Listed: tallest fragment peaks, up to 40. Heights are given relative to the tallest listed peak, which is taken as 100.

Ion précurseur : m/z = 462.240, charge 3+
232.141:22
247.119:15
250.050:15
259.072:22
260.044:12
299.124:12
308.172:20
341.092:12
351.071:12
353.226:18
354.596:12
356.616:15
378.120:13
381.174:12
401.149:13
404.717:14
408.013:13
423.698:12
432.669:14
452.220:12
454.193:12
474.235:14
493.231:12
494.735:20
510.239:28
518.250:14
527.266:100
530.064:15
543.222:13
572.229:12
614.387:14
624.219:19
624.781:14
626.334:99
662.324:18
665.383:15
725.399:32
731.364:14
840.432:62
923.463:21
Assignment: VGLQM[Oxidation]DVVHQSR
Estimated probability: 0.90
Competing matches: n/a
Modified residues: oxidation on M5 | Cleavages seen: 4 of 11 | Precursor neutral mass: 1383.698 Da | Order not shown by the fragments: V1-M5, H9-R12
Matched peaks:
y4: 527.266
y5: 626.334
y6: 725.399
y7: 840.432
y4-NH3: 510.239

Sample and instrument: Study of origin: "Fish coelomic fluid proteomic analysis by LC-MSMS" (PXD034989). The study characterises the proteome of rainbow trout coelomic fluid and looks for proteins that explain why salmonid eggs stay viable after ovulation. Coelomic fluid from three salmonid species was compared with ovarian fluid from non-salmonid fishes. Rainbow trout coelomic fluid was also fractionated by gel filtration and anion exchange, and the fractions that preserved egg viability were analysed. Proteolysis: trypsin. The peptides were measured on timsTOF Pro.